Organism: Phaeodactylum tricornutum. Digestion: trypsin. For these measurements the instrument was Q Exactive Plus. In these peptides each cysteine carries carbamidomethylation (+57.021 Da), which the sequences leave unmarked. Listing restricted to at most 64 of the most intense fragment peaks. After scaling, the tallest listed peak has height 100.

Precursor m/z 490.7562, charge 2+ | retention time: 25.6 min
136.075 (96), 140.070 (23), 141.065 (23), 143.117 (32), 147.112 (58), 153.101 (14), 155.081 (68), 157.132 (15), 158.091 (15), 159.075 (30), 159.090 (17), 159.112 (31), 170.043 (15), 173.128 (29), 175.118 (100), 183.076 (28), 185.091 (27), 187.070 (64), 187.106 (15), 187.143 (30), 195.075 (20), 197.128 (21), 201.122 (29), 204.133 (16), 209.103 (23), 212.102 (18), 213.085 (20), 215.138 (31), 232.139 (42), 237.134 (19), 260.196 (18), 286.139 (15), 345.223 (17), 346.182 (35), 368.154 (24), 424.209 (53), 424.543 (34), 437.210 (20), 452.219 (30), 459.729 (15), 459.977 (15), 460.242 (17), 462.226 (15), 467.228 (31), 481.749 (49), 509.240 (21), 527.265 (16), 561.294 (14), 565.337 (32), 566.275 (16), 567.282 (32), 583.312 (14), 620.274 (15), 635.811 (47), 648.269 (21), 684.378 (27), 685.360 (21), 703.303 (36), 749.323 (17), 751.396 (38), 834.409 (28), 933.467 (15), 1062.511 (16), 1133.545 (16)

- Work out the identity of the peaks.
  y1 (147.11), b2-H2O (212.10), b2-NH3 (213.09), y2 (260.20), prec-H2O(2+) (481.75), y5 (565.34), b7-H2O (703.30), y7 (751.40)

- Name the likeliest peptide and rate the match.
  QTGESFAIK - 0.99

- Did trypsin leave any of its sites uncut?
  Missed cleavages: none.

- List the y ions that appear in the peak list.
  y1, y2, y5 and y7.

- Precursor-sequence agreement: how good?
  A theoretical m/z of 490.7560 puts the error at +0.4 ppm.

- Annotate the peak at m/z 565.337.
  The ion y5 accounts for m/z 565.337: the last 5 residues (SFAIK), charge 1+.